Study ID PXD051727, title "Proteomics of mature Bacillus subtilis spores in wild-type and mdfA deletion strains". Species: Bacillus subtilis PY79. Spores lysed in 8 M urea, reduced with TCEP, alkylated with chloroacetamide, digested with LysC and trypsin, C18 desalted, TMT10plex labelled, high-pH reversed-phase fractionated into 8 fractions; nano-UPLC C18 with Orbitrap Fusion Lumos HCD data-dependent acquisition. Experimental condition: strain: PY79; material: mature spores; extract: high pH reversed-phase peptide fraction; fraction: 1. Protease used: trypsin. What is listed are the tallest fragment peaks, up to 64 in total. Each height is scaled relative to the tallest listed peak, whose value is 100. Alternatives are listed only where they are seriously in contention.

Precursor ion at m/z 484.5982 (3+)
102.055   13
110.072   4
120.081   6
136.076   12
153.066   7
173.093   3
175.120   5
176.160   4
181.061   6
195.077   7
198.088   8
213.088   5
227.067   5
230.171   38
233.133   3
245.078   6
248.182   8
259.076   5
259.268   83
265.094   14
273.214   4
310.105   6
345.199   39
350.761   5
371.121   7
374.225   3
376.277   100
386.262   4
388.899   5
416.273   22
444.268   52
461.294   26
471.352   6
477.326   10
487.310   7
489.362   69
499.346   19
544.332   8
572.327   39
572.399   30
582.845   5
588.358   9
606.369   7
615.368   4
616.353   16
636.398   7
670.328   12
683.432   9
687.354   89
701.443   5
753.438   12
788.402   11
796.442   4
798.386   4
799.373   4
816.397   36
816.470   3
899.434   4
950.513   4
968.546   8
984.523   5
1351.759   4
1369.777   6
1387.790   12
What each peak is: 376.28 (y1); 489.36 (y2); 636.40 (y3); 345.20 (b1); 444.27 (b2); 572.33 (b3); 687.35 (b4); 816.40 (b5); 471.35 (y2-H2O); 572.40 (y3-CH4SO); 701.44 (y4-CH4SO); 816.47 (y5-CH4SO); 670.33 (b4-NH3); 798.39 (b5-H2O); 799.37 (b5-NH3); 899.43 (b6-CH4SO); 416.27 (a2); 544.33 (a3); 788.40 (a5); 227.07 (internal DE-H2O); 245.08 (internal DE); 102.06 (immonium E); 230.17 (intact tag)
Call: (tmt)-DVQDEM(ox)LK(tmt) (confidence 0.99)
Modifications: a TMT 6/10/11-plex tag on the N-terminus, oxidation on M6 and a TMT 6/10/11-plex tag on K8
Formula: C56[13C]8H108N12[15N]2O21S
Calculated mass: 1450.7743 Da
Explained intensity: 61%
Cleavages seen: 7 of 7
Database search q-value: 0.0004
Taxon: Bacillus subtilis
Precursor neutral mass: 1450.773 Da